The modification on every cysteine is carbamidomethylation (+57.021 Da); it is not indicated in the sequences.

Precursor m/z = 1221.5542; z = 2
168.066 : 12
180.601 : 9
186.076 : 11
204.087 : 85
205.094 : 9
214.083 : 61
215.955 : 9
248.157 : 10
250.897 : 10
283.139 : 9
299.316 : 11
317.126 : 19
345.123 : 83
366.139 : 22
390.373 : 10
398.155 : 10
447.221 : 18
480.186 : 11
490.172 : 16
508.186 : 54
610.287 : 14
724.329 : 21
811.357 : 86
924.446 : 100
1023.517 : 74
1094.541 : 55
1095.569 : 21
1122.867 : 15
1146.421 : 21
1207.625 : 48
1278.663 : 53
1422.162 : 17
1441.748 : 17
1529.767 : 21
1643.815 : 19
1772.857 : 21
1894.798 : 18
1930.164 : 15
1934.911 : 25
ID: (ac)-GNMYYENSYALAVLSNYDANK (prob. 0.99)
Calculated monoisotopic mass: 2441.0845 Da; Share of listed intensity explained: 67%; Bond coverage: 13 of 20; Protein: Epidermal growth factor receptor (EGFR, P00533); Residues: 109-129
Interpreted peaks:
214.083 → b2
317.126 → a3
345.123 → b3
447.221 → y4
490.172 → b4-H2O
508.186 → b4
610.287 → y5
724.329 → y6
811.357 → y7
924.446 → y8
1023.517 → y9
1094.541 → y10
1146.421 → b9-H2O
1207.625 → y11
1278.663 → y12
1441.748 → y13
1934.911 → y17

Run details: Organism of origin: Homo sapiens. Experimental condition: material: cells; extract: EGFR immunoprecipitate; method: AP-MS, Q Exactive. The enzyme used for digestion was trypsin. Fragmentation = HCD.